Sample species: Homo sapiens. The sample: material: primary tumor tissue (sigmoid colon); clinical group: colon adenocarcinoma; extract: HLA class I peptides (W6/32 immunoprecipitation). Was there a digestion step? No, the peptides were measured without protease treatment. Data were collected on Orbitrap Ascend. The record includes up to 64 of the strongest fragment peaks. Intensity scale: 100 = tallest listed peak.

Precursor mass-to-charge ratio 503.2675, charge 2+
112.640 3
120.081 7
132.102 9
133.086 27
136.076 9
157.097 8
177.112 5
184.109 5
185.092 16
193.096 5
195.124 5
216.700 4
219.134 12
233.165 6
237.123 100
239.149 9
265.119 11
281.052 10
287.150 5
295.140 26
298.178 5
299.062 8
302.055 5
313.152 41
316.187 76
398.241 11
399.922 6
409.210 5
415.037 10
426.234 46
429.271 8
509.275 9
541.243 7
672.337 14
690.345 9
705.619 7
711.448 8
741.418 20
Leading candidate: TYPSQLPSL
Probability correct: 98%
Error: +2.6 ppm | Share of listed intensity explained: 71% | Protein: Probable polypeptide N-acetylgalactosaminyltransferase 8 (GALNT8, Q9NY28) | Protein's organism: Homo sapiens | Precursor neutral mass: 1004.520 Da | Residues whose order the peaks leave open: T1-Y2, P3-Q5
What each peak is:
132.10	y1
136.08	immonium Y
157.10	int(PS-CO)
185.09	int(PS)
219.13	y2
237.12	a2
265.12	b2
295.14	int(PSQ-H2O)
298.18	y3-H2O
313.15	int(PSQ)
316.19	y3
426.23	int(PSQL)
429.27	y4
672.34	b6-H2O
690.35	b6
741.42	y7